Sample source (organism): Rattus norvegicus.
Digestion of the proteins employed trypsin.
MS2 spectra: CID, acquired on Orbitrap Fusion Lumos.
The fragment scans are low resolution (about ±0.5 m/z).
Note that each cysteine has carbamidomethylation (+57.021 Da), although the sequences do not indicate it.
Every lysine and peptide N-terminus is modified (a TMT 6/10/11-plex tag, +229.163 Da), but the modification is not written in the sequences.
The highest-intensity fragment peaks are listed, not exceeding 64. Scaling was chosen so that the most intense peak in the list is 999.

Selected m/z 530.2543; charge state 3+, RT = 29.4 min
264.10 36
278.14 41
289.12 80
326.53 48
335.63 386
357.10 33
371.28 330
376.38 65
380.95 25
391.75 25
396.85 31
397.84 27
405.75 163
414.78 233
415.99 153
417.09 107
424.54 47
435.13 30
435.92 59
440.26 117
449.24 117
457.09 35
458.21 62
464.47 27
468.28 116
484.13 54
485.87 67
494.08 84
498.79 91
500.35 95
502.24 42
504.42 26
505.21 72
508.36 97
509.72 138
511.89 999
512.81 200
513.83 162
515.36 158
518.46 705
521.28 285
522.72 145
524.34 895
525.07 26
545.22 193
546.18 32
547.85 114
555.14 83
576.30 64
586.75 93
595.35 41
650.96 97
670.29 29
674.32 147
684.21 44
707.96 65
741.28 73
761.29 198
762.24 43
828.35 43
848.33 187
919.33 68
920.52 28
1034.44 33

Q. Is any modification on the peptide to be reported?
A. Negative.

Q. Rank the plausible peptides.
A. THSDASSEQQNR
Probability: 99%

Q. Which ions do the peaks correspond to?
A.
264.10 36 ?
278.14 41 b3(2+)
289.12 80 y2
326.53 48 ?
335.63 386 b4(2+)
357.10 33 ?
371.28 330 b5(2+)
376.38 65 ?
380.95 25 ?
391.75 25 ?
396.85 31 ?
397.84 27 ?
405.75 163 b6-H2O(2+)
414.78 233 b6(2+)
415.99 153 ?
417.09 107 ?
424.54 47 ?
435.13 30 ?
435.92 59 ?
440.26 117 a2
449.24 117 b7-H2O(2+)
457.09 35 ?
458.21 62 b7(2+)
464.47 27 ?
468.28 116 b2
484.13 54 ?
485.87 67 ?
494.08 84 ?
498.79 91 ?
500.35 95 ?
502.24 42 ?
504.42 26 ?
505.21 72 ?
508.36 97 ?
509.72 138 ?
511.89 999 ?
512.81 200 ?
513.83 162 ?
515.36 158 ?
518.46 705 ?
521.28 285 ?
522.72 145 b8(2+)
524.34 895 precursor-H2O(3+)
525.07 26 ?
545.22 193 y4
546.18 32 y4 isotope
547.85 114 ?
555.14 83 b3
576.30 64 ?
586.75 93 b9(2+)
595.35 41 ?
650.96 97 b10(2+)
670.29 29 b4
674.32 147 y5
684.21 44 ?
707.96 65 b11(2+)
741.28 73 b5
761.29 198 y6
762.24 43 y6 isotope
828.35 43 b6
848.33 187 y7
919.33 68 y8
920.52 28 y8 isotope
1034.44 33 y9

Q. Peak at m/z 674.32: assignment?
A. Peak at m/z 674.32, assigned y5: the last 5 residues (EQQNR), charge 1+.

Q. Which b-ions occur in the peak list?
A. b2, b3, b4, b5, b6, b7, b8, b9, b10 and b11.

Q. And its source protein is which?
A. Glucocorticoid receptor (Nr3c1, P06536), residues 180 to 191.